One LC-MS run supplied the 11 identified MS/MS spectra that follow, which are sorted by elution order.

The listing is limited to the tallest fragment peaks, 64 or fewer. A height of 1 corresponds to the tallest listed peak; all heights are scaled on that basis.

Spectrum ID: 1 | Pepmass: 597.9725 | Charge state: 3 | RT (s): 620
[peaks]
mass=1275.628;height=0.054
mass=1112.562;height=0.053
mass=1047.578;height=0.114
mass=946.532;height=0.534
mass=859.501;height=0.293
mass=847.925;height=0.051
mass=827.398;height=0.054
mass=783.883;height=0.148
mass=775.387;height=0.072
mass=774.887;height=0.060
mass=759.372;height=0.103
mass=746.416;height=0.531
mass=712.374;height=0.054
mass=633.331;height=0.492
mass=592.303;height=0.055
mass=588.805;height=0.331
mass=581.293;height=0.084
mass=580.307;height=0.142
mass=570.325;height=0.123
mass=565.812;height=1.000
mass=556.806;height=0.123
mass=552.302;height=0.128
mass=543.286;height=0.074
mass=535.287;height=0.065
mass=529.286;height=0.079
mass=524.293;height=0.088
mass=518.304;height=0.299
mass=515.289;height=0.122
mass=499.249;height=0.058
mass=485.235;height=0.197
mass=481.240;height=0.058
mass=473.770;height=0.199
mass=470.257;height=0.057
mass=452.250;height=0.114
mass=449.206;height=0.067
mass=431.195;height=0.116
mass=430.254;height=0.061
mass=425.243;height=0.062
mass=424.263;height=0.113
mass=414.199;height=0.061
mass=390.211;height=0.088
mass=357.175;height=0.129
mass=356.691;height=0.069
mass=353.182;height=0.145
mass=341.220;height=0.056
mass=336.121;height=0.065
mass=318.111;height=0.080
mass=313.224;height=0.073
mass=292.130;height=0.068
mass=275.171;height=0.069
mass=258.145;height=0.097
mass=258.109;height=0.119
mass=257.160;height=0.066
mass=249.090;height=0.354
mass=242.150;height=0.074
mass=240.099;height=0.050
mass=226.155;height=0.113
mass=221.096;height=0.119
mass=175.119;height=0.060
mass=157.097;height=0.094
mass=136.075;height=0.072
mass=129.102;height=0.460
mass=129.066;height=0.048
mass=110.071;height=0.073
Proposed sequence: PKYQYTALDHKGDQK (0.90)
Bonds covered: 7 of 14
Order not fixed by the main ion series: Y3-Q4, T6-L8, H10-D13, Q14-K15
Fragment ions:
y(2) 275.171
y(6) 712.374
y(6)++ 356.691
y(7) 827.398
y(7)++ 414.199
y(10) 1112.562
y(11) 1275.628
y(13)++ 783.883
y(14)++ 847.925
b(2) 226.155
b(13)++ 759.372
y(1)-H2O 129.102
y(2)-H2O 257.160
y(2)-NH3 258.145
p-NH3+++ 592.303
immonium H 110.071
immonium Y 136.075
Another precursor seems to contribute: M(+15.99)TSLIDKNTR, 2+, precursor 597.81. Ions: y(1) 175.119, b(2) 249.090, b(3) 336.121, y(3) 390.211, b(4) 449.206, y(4) 518.304, y(5) 633.331, y(6) 746.416, y(7) 859.501, y(8) 946.532, y(9) 1047.578

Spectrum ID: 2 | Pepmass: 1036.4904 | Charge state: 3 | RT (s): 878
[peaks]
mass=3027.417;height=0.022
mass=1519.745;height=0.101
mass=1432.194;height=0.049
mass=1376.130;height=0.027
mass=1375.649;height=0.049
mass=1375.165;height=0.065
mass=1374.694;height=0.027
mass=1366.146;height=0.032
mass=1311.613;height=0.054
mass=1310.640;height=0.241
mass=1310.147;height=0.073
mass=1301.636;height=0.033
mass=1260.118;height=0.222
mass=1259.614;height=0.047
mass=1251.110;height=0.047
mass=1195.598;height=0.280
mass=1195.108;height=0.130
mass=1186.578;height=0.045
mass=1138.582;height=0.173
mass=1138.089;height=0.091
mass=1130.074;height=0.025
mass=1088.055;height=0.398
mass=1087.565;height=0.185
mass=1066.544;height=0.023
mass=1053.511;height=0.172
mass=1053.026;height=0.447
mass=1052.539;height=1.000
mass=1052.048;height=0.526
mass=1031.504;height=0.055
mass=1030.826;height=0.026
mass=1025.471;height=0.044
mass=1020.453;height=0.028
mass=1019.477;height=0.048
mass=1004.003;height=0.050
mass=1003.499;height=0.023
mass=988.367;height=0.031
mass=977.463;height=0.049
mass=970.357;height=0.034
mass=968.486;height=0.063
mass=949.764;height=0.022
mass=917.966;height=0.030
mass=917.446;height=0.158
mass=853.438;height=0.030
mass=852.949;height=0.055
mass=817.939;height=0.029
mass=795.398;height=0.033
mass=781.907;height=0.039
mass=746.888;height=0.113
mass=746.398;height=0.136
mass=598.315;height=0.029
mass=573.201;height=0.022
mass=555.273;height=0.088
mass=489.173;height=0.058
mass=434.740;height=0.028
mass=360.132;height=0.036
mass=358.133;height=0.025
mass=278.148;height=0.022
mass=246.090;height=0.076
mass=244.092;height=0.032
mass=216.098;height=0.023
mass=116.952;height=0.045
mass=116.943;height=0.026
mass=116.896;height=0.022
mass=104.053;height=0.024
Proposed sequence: MNNETENTAPATEAAAPAQAQQPATGGRGPR (0.90)
Bonds covered: 14 of 30
Order not fixed by the main ion series: M1-N2, A11-E13, P17-Q19, A20-Q22, P23-R31
Fragment ions:
y(9)++ 434.740
y(12)++ 598.315
y(15)++ 746.398
y(16)++ 781.907
y(18)++ 852.949
y(21)++ 1003.499
y(22)++ 1052.048
y(23)++ 1087.565
y(24)++ 1138.089
y(25)++ 1195.108
y(26)++ 1259.614
y(27)++ 1310.147
y(28)++ 1374.694
b(2) 246.090
b(3) 360.132
b(4) 489.173
y(25)-NH3++ 1186.578
y(26)-NH3++ 1251.110
y(27)-NH3++ 1301.636
y(28)-NH3++ 1366.146
b(5)-NH3 573.201
b(9)-NH3 988.367
p-NH3+++ 1030.826
internal-TGG 216.098
internal-NNE 358.133
immonium M 104.053
y(21)++ iso1 1004.003
y(24)++ iso1 1138.582

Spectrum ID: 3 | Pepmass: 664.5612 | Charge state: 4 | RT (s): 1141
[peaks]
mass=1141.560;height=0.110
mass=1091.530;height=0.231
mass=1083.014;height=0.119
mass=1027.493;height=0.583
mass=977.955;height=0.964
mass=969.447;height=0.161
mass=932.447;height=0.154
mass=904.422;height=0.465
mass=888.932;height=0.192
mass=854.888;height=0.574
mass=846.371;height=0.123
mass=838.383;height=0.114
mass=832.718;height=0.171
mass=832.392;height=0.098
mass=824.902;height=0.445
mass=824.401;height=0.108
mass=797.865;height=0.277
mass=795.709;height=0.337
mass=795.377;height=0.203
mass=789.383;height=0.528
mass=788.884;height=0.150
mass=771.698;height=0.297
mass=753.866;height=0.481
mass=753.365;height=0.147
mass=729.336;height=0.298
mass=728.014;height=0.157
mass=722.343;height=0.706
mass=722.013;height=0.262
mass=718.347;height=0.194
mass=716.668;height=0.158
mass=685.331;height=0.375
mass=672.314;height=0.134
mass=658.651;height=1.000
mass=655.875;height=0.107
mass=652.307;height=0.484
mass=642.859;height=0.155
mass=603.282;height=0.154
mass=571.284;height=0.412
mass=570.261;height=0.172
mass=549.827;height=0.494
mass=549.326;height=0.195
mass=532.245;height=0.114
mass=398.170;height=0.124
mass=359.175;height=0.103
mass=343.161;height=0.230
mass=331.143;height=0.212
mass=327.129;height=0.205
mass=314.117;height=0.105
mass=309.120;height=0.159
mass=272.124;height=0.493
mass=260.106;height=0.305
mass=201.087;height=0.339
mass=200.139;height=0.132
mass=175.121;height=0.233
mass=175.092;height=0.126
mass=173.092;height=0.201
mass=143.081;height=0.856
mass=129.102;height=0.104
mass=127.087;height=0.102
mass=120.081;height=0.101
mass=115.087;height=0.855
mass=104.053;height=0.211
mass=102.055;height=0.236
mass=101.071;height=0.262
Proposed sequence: AAEAMQVFVNHNSDQGPNGHGYRR (0.99)
Bonds covered: 13 of 23
Order not fixed by the main ion series: S13-D14, Q15-R23
Fragment ions:
y(1) 175.121
y(10) 1141.560
y(10)++ 571.284
y(12)++ 672.314
y(13)++ 729.336
y(14)++ 797.865
y(14)+++ 532.245
y(15)++ 854.888
y(15)+++ 570.261
y(16)++ 904.422
y(16)+++ 603.282
y(17)++ 977.955
y(17)+++ 652.307
y(18)++ 1027.493
y(18)+++ 685.331
y(19)+++ 728.014
y(20)+++ 771.698
y(21)+++ 795.377
y(22)+++ 838.383
b(2) 143.081
b(3) 272.124
b(4) 343.161
y(15)-NH3++ 846.371
y(17)-NH3++ 969.447
y(19)-NH3++ 1083.014
a(2) 115.087
internal-AE-CO 173.092
internal-AE 201.087
internal-MQ 260.106
internal-AMQ 331.143
internal-MQV 359.175
internal-DQGP 398.170
immonium Q 101.071
immonium E 102.055
immonium M 104.053
immonium F 120.081
y(21)+++ iso1 795.709

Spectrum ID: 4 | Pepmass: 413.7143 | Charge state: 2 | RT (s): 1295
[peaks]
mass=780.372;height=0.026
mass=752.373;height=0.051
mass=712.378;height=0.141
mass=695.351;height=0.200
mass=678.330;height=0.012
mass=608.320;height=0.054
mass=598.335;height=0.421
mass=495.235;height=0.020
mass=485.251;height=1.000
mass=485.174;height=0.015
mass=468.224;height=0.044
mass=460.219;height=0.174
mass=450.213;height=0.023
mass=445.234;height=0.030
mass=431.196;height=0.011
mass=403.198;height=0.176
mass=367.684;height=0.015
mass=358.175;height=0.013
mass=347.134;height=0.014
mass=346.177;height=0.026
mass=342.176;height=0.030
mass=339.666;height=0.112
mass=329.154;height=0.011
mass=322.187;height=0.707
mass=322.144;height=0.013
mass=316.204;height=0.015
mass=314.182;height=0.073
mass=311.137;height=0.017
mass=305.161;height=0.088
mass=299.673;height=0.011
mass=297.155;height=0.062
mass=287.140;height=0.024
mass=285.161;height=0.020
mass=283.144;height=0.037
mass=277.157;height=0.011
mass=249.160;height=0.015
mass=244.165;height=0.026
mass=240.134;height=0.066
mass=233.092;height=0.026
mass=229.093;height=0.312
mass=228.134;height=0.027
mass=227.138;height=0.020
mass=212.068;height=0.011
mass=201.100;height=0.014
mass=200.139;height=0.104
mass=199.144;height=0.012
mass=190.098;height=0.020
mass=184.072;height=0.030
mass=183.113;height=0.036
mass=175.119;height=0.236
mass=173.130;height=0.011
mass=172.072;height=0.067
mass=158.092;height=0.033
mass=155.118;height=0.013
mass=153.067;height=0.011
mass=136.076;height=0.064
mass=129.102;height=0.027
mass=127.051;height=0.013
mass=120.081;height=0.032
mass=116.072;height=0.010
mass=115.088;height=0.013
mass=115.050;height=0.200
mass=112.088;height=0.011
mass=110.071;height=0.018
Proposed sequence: GGNLYFR (0.99)
Bonds covered: 5 of 6
Order not fixed by the main ion series: none
Fragment ions:
y(1) 175.119
y(2) 322.187
y(3) 485.251
y(4) 598.335
y(4)++ 299.673
y(5) 712.378
b(2) 115.050
b(3) 229.093
b(4) 342.176
y(1)-NH3 158.092
y(2)-NH3 305.161
y(3)-NH3 468.224
y(5)-NH3 695.351
y(6)-NH3 752.373
b(3)-NH3 212.068
a(3) 201.100
a(4) 314.182
internal-GN 172.072
internal-NL-CO 200.139
internal-NL 228.134
internal-LY-CO 249.160
internal-LY 277.157
internal-YF-CO 283.144
internal-YF 311.137
immonium R-NH3 112.088
immonium F 120.081
immonium Y 136.076

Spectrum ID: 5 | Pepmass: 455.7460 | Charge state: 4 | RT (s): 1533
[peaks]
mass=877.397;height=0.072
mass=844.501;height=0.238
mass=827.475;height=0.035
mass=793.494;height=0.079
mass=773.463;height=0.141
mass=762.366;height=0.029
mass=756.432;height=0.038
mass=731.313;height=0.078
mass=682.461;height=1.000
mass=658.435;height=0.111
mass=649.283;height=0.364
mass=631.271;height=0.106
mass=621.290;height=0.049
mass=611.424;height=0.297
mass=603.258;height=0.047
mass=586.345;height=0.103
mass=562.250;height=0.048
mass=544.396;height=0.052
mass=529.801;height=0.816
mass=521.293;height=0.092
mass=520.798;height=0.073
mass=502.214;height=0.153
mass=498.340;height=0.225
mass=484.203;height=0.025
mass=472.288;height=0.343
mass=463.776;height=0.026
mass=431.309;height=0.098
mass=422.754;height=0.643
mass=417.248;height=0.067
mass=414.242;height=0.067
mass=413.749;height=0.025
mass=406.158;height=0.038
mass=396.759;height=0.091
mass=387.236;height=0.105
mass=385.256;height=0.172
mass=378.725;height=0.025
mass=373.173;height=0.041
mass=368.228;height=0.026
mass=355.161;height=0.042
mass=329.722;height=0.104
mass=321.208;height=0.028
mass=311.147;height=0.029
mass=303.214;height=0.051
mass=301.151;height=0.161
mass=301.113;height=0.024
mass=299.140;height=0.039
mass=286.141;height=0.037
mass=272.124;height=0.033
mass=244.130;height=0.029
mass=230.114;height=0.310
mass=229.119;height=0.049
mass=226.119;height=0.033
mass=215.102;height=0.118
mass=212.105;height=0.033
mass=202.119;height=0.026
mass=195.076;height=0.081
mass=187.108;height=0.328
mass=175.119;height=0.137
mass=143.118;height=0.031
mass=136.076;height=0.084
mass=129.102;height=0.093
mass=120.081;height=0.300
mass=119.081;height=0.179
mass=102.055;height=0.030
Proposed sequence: DKEEFLDVADNLKKR (0.99)
Bonds covered: 13 of 14
Order not fixed by the main ion series: D1-K2
Fragment ions:
y(1) 175.119
y(2) 303.214
y(3) 431.309
y(4) 544.396
y(5) 658.435
y(5)++ 329.722
y(6) 773.463
y(6)++ 387.236
y(7) 844.501
y(7)++ 422.754
y(8)++ 472.288
y(9)++ 529.801
y(10)++ 586.345
b(2) 244.130
b(3) 373.173
b(4) 502.214
b(5) 649.283
b(6) 762.366
b(7) 877.397
y(5)-NH3++ 321.208
y(6)-NH3 756.432
y(6)-NH3++ 378.725
y(7)-NH3 827.475
y(7)-H2O++ 413.749
y(7)-NH3++ 414.242
y(8)-NH3++ 463.776
y(9)-H2O++ 520.798
y(9)-NH3++ 521.293
b(2)-H2O 226.119
b(3)-H2O 355.161
b(4)-H2O 484.203
b(5)-H2O 631.271
a(5) 621.290
internal-DV-CO 187.108
internal-DV 215.102
internal-LD 229.119
internal-DVA 286.141
internal-ADN 301.113
internal-EEF 406.158
immonium E 102.055
immonium F 120.081
Another precursor seems to contribute: TQAILPLR, 2+, precursor 456.29. Ions: b(2) 230.114, b(3) 301.151, y(3) 385.256, y(4) 498.340, y(5) 611.424, y(6) 682.461

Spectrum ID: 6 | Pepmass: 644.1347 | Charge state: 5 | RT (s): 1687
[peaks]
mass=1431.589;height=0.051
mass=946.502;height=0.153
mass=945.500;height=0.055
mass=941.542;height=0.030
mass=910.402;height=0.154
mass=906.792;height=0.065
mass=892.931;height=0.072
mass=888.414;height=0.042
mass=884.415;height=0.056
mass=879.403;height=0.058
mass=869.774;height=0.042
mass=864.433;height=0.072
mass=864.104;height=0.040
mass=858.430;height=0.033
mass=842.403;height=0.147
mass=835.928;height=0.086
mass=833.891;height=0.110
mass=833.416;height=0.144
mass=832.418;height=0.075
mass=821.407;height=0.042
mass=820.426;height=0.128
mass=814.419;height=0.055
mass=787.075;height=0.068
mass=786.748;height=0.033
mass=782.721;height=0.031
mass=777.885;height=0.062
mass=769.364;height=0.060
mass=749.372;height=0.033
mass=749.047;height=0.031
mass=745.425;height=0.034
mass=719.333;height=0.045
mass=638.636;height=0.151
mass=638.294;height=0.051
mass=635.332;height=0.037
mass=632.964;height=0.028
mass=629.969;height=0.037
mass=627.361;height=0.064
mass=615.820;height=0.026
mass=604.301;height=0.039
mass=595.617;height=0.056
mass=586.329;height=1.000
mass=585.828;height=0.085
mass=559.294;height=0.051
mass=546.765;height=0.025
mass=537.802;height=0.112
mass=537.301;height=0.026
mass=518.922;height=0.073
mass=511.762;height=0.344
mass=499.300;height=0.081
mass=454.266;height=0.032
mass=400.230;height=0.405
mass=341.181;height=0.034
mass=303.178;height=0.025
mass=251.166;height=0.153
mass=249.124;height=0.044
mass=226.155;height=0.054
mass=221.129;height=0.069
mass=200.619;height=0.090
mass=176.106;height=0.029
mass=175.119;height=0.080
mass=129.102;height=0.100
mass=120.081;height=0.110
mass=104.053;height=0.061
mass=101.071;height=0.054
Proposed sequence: IGCHTDSLHKLDEWKRVPEITMQVPAGR (0.90)
Bonds covered: 9 of 27
Order not fixed by the main ion series: I1-K10, L11-E19, A26-G27
Fragment ions:
y(1) 175.119
y(3) 303.178
y(4) 400.230
y(4)++ 200.619
y(5) 499.300
y(6) 627.361
b(10)++ 546.765
b(19)+++ 749.047
b(20)+++ 786.748
b(21)+++ 820.426
b(22)+++ 864.104
b(23)+++ 906.792
immonium Q 101.071
immonium M 104.053
b(22)+++ iso1 864.433

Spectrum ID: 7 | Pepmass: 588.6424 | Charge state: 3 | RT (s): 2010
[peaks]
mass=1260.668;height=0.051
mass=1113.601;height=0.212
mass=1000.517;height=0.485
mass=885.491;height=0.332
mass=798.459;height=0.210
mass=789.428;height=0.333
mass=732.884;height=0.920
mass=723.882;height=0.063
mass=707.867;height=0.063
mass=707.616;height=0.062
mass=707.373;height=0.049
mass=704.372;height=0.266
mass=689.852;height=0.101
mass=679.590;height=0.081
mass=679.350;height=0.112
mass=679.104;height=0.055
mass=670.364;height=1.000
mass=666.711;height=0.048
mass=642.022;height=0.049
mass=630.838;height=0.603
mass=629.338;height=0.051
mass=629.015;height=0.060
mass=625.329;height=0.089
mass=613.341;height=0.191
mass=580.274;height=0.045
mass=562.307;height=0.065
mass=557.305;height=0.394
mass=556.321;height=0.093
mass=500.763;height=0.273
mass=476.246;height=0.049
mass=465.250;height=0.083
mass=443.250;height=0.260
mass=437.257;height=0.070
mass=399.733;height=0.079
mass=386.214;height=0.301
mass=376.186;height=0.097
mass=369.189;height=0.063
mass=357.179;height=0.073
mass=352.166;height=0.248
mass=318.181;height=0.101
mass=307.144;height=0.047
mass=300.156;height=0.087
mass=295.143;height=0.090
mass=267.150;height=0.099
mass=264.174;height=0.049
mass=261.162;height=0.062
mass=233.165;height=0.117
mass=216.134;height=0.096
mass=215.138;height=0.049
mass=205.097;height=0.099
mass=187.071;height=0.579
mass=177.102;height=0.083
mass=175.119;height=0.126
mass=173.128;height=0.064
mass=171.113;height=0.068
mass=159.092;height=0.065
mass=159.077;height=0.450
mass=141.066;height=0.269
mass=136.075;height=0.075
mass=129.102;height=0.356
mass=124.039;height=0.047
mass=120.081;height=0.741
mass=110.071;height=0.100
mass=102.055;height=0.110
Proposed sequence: GELGFFLDSKGGGLPNR (0.99)
Bonds covered: 13 of 16
Order not fixed by the main ion series: G1-E2, G13-L14, P15-N16
Fragment ions:
y(1) 175.119
y(3) 386.214
y(5) 556.321
y(6) 613.341
y(7) 670.364
y(8) 798.459
y(8)++ 399.733
y(9) 885.491
y(9)++ 443.250
y(10) 1000.517
y(10)++ 500.763
y(11) 1113.601
y(11)++ 557.305
y(12) 1260.668
y(12)++ 630.838
y(13)++ 704.372
y(14)++ 732.884
y(15)++ 789.428
b(2) 187.071
b(3) 300.156
b(4) 357.179
b(14)++ 689.852
y(3)-NH3 369.189
y(14)-H2O++ 723.882
a(2) 159.077
internal-LG 171.113
internal-GF-CO 177.102
internal-GF 205.097
internal-SK 216.134
internal-FL-CO 233.165
internal-FL 261.162
internal-FF-CO 267.150
internal-FF 295.143
internal-LGF 318.181
internal-GFF 352.166
internal-FLD 376.186
internal-LGFF 465.250
immonium E 102.055
immonium F 120.081

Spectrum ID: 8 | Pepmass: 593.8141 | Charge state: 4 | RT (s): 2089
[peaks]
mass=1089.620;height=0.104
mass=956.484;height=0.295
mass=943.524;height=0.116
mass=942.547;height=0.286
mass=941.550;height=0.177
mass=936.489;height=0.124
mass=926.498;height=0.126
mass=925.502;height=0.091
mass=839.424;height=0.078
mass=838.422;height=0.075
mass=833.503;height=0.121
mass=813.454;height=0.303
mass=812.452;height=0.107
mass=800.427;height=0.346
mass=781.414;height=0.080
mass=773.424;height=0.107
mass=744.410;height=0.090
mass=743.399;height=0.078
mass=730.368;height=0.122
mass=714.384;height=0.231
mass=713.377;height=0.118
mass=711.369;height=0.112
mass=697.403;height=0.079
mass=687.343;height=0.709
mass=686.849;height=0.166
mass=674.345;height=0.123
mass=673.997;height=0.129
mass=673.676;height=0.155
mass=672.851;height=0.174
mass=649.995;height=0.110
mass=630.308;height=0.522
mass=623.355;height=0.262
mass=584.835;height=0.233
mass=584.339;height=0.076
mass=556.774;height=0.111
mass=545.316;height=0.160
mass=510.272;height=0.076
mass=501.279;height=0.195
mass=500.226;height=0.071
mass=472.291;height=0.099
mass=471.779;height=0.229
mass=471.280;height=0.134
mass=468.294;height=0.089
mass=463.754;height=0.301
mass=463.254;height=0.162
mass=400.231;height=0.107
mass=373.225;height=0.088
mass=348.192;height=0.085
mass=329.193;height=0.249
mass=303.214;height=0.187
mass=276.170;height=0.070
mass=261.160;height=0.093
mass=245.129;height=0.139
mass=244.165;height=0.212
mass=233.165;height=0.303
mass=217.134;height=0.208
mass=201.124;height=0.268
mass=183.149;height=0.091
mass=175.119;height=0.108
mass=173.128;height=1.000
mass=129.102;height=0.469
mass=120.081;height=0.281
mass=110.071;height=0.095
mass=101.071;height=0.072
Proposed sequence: TVFISFWRGHNNILGETAPGR (0.99)
Bonds covered: 11 of 20
Order not fixed by the main ion series: T1-V2, S5-F6, W7-N12, G15-E16, P19-G20
Fragment ions:
y(1) 175.119
y(3) 329.193
y(4) 400.231
y(5) 501.279
y(7) 687.343
y(8) 800.427
y(15)++ 839.424
y(17)++ 956.484
b(2) 201.124
b(3) 348.192
b(12)++ 730.368
b(16)++ 936.489
b(8)-H2O++ 510.272
a(2) 173.128
immonium H 110.071
immonium F 120.081

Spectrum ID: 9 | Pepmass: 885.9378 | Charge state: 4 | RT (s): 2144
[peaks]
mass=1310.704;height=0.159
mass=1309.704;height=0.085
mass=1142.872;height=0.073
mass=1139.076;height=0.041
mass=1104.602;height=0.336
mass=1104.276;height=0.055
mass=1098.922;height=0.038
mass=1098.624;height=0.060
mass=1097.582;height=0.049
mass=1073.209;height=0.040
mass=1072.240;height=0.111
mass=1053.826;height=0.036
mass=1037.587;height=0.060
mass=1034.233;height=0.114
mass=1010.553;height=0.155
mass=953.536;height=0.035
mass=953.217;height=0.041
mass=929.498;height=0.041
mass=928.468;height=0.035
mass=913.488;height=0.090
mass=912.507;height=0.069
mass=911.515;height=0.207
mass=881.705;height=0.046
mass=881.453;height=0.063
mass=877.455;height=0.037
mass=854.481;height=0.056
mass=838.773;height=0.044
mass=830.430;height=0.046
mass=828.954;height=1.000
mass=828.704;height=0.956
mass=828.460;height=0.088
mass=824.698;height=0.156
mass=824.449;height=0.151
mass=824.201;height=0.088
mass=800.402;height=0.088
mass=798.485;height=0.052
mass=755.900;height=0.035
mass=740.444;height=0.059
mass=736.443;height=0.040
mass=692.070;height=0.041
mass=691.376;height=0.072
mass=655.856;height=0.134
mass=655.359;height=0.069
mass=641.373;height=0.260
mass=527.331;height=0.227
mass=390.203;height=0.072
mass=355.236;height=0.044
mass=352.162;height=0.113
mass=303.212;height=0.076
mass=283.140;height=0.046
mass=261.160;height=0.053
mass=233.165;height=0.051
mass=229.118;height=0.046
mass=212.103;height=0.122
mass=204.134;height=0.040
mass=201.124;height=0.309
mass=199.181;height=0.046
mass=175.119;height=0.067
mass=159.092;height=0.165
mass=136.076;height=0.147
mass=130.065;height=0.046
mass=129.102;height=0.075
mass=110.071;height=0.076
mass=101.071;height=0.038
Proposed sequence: ILQASTSEVYGDPMVHPQPETYWGNVNPVGVR (0.90)
Bonds covered: 11 of 31
Order not fixed by the main ion series: I1-Q3, A4-E8, Y10-D12, P13-Y22, P28-V31
Fragment ions:
y(1) 175.119
y(5) 527.331
y(6) 641.373
y(7) 740.444
y(8) 854.481
y(9) 911.515
y(10) 1097.582
y(20)++ 1139.076
b(3) 355.236
b(8) 830.430
b(9) 929.498
a(2) 199.181
immonium Q 101.071
immonium H 110.071
immonium Y 136.076
immonium W 159.092
Another precursor seems to contribute: IFEAPWILGNNPDKR, 2+, precursor 885.47. Ions: b(2) 261.160, y(2) 303.212, b(3) 390.203, y(7) 800.402, y(8) 913.488, y(11) 1309.704

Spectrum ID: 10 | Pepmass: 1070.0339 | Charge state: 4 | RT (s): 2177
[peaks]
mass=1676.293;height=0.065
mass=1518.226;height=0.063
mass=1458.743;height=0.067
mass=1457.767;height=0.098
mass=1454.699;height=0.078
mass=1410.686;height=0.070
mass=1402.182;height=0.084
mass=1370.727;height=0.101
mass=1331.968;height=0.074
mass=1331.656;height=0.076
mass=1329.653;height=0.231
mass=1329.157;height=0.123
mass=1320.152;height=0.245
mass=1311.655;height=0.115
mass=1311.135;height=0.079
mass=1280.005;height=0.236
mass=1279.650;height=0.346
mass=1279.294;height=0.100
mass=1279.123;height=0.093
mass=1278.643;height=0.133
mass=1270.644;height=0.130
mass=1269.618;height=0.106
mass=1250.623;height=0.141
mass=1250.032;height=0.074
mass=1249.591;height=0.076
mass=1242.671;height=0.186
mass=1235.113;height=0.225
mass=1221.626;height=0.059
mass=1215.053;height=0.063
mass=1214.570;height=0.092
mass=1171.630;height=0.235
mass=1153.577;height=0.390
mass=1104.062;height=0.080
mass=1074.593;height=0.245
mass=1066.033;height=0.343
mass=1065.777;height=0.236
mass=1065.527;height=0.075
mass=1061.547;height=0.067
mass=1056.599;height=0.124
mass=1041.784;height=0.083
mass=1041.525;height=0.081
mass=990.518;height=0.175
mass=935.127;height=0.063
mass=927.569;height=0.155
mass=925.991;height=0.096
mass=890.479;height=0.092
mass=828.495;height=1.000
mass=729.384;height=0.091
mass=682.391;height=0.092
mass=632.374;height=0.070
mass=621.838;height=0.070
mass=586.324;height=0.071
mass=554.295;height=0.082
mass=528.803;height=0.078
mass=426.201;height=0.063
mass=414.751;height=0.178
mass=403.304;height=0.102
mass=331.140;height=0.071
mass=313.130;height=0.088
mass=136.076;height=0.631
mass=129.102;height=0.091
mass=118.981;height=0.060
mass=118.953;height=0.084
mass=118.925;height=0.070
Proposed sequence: DGITATFRIVPVSGVEHAEYYYSTYSGAADEVPVNDKKK (0.90)
Bonds covered: 17 of 38
Order not fixed by the main ion series: D1-V10, V12-H17, G27-A28, A29-D30, P33-V34, N35-D36
Fragment ions:
y(3) 403.304
y(5) 632.374
y(7) 828.495
y(7)++ 414.751
y(8) 927.569
y(9) 1056.599
y(9)++ 528.803
y(11) 1242.671
y(11)++ 621.838
y(13) 1370.727
y(14) 1457.767
y(14)++ 729.384
y(22)++ 1249.591
b(10) 1074.593
b(11)++ 586.324
b(17)++ 890.479
b(18)++ 925.991
b(19)++ 990.518
b(21)++ 1153.577
b(22)++ 1235.113
b(23)++ 1278.643
b(24)++ 1329.157
b(25)++ 1410.686
b(28)++ 1518.226
y(1)-H2O 129.102
b(23)-H2O++ 1269.618
b(24)-H2O++ 1320.152
b(25)-NH3++ 1402.182
p-H2O++++ 1065.527
p-NH3++++ 1065.777
internal-PVND 426.201
internal-PVNDK 554.295
internal-PVNDKK 682.391
immonium Y 136.076
p-NH3++++ iso1 1066.033
b(24)++ iso1 1329.653

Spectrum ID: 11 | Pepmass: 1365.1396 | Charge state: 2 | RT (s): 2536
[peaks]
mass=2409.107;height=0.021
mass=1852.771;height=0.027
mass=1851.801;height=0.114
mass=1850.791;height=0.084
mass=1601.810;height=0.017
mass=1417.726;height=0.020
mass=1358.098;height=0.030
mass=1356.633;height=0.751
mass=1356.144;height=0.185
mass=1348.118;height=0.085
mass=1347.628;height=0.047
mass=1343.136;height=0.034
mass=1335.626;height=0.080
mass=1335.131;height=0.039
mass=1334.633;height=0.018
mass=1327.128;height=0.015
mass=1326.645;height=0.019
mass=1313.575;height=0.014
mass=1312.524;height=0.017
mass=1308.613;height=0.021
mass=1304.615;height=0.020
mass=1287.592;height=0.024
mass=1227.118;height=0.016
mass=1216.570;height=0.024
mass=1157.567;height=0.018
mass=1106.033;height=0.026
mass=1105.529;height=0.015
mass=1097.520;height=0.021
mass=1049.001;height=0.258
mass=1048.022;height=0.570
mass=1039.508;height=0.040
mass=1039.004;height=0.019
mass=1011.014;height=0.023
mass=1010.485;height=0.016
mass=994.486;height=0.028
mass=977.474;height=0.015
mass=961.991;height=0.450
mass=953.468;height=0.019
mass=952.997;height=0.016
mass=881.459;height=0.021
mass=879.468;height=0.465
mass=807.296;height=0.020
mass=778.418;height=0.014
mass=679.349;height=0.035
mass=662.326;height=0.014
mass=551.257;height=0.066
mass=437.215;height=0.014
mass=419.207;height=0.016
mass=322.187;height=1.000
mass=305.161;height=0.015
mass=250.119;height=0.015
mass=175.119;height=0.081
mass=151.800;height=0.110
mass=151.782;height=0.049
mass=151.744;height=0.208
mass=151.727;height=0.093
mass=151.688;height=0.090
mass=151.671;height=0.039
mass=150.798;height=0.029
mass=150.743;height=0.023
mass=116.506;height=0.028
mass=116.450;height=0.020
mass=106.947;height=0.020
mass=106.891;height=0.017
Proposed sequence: NYQNDGDSVYRLFYDTVKGGDFR (0.99)
Bonds covered: 14 of 22
Order not fixed by the main ion series: N1-N4, G6-D7, S8-R11
Fragment ions:
y(1) 175.119
y(2) 322.187
y(3) 437.215
y(5) 551.257
y(6) 679.349
y(7) 778.418
y(8) 879.468
y(9) 994.486
y(10) 1157.567
y(11) 1304.615
y(12) 1417.726
y(16)++ 961.991
y(18)++ 1048.022
y(19)++ 1105.529
b(7) 807.296
b(15) 1850.791
y(2)-NH3 305.161
y(3)-H2O 419.207
y(6)-NH3 662.326
y(9)-NH3 977.474
y(11)-NH3 1287.592
y(16)-H2O++ 952.997
y(16)-NH3++ 953.468
y(17)-H2O++ 1010.485
y(18)-H2O++ 1039.004
y(18)-NH3++ 1039.508
a(2) 250.119
p-H2O++ 1356.144
p-NH3++ 1356.633
y(19)++ iso1 1106.033
b(15) iso1 1851.801

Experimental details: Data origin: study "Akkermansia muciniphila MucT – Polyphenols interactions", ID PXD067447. The biological source of the sample is Akkermansia muciniphila ATCC BAA-835. Conditions of this sample: strain: MucT (ATCC BAA-835); material: cells; medium: basal medium; treatment: vehicle control; time: 12 h. enzyme=trypsin. Acquisition: HCD on Orbitrap Exploris 480.